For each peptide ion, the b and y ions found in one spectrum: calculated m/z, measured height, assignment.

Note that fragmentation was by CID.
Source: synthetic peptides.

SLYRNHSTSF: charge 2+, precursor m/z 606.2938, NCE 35
201.123 30 b2
253.118 220 y2
354.166 70 y3
364.187 30 b3
386.198 360 b6^2+
429.714 529 b7^2+
441.198 100 y4
480.238 460 b8^2+
506.236 759 y8^2+
520.288 130 b4
523.754 779 b9^2+
562.778 40 y9^2+
578.257 90 y5
634.331 190 b5
692.300 70 y6
771.390 999 b6
848.401 100 y7
858.422 400 b7
959.469 80 b8
1011.464 180 y8

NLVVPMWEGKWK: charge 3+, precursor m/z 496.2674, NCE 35
228.134 143 b2
231.147 92 y3^2+
327.203 82 b3
461.287 41 y3
531.266 143 y8^2+
580.800 489 y9^2+
630.334 999 y10^2+
686.876 31 y11^2+

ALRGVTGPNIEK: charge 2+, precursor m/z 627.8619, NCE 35
276.155 240 y2
341.230 126 b3
376.724 51 b8^2+
389.239 114 y3
398.251 51 b4
433.746 240 b9^2+
490.288 405 b10^2+
497.319 291 b5
503.282 38 y4
535.801 51 y10^2+
554.809 89 b11^2+
592.343 89 y11^2+
598.367 303 b6
600.335 164 y5
655.389 266 b7
657.357 202 y6
752.441 38 b8
758.404 266 y7
857.473 25 y8
866.484 619 b9
914.494 215 y9
979.568 898 b10
1070.595 25 y10
1108.611 999 b11

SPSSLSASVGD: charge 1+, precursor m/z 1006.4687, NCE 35
359.156 20 b4
448.204 20 y5
472.240 120 b5
535.236 120 y6
559.272 120 b6
630.309 360 b7
648.320 40 y7
717.341 320 b8
735.352 100 y8
816.410 999 b9
822.384 80 y9
873.431 340 b10

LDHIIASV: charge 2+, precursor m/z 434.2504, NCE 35
205.118 689 y2
229.118 30 b2
240.134 20 b4^2+
276.155 320 y3
296.676 20 b5^2+
320.195 40 y6^2+
332.195 330 b6^2+
366.177 220 b3
375.711 659 b7^2+
377.708 120 y7^2+
389.239 170 y4
479.261 120 b4
502.324 20 y5
592.345 679 b5
639.382 20 y6
663.382 999 b6
750.414 919 b7
754.409 20 y7

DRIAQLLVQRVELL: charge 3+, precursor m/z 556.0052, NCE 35
245.186 110 y2
349.203 20 b6^2+
374.229 40 y3
405.745 100 b7^2+
428.766 40 y7^2+
455.279 140 b8^2+
473.297 30 y4
485.308 20 y8^2+
519.309 30 b9^2+
597.359 60 b10^2+
629.398 30 y5
646.893 300 b11^2+
697.399 30 b6
711.415 999 b12^2+
757.457 70 y6
767.957 639 b13^2+
810.483 30 b7
856.525 60 y7

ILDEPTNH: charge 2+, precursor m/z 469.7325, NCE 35
227.175 320 b2
270.120 20 y2
342.202 100 b3
371.167 10 y3
413.190 40 y7^2+
597.263 90 y5
712.290 999 y6
825.374 60 y7